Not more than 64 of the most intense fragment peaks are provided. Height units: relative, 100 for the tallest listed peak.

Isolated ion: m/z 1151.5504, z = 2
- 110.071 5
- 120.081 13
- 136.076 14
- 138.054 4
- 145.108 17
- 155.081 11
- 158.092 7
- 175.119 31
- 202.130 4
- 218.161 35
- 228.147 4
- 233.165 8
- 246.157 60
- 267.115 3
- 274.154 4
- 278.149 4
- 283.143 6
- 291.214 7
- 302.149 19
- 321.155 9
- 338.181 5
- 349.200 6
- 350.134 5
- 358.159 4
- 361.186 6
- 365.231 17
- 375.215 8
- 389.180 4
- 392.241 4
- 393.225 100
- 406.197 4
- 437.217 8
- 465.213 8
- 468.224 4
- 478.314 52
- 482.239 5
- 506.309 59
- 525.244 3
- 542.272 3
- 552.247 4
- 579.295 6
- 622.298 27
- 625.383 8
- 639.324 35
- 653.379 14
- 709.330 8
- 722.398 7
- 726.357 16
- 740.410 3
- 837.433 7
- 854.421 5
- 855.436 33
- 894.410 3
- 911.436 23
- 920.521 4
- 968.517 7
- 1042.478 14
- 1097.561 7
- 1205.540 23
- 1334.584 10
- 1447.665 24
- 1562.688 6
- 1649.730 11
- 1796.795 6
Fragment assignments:
m/z 120.081: immonium F
m/z 136.076: immonium Y
m/z 145.108: intact tag
m/z 155.081: int. PG
m/z 158.092: y1-NH3
m/z 175.119: y1
m/z 218.161: a1
m/z 246.157: b1
m/z 302.149: int. PGF
m/z 321.155: y2-NH3
m/z 338.181: y2
m/z 350.134: int. FSD
m/z 358.159: int. DLE
m/z 365.231: a2
m/z 375.215: b2-H2O
m/z 389.180: int. SPGF
m/z 393.225: b2
m/z 406.197: int. LEY
m/z 465.213: int. PGFY
m/z 468.224: y3-NH3
m/z 478.314: a3
m/z 506.309: b3
m/z 525.244: y4-NH3
m/z 542.272: y4
m/z 622.298: y5-NH3
m/z 625.383: a4
m/z 639.324: y5
m/z 653.379: b4
m/z 709.330: y6-NH3
m/z 722.398: b5-H2O
m/z 726.357: y6
m/z 740.410: b5
m/z 837.433: b6-H2O
m/z 854.421: y7
m/z 855.436: b6
m/z 894.410: y8-NH3
m/z 911.436: y8
m/z 968.517: b7
m/z 1042.478: y9
m/z 1097.561: b8
m/z 1205.540: y10
m/z 1334.584: y11
m/z 1447.665: y12
m/z 1562.688: y13
m/z 1649.730: y14
m/z 1796.795: y15
Candidate: (+144.10)-TFIFSDLEYMGQSPGFYR
Assignment confidence: 99%
Alternatives: n/a
Modifications: an iTRAQ 4-plex tag on the N-terminus
Theoretical neutral mass: 2301.0898 Da
Bonds covered: 16 of 17
Protein match: Tryptophan--tRNA ligase, cytoplasmic (Wars1, P32921)
Position in protein: 236-253
Organism: Mus musculus
Neutral mass: 2301.086 Da
Order not shown by the fragments: G15-F16

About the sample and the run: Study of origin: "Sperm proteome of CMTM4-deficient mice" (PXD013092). The material is from Mus musculus. Sample details: material: sperm; itraq mix: Cmtm4 knockout and wild type. Proteins were digested with trypsin. Instrument for these spectra: Q Exactive.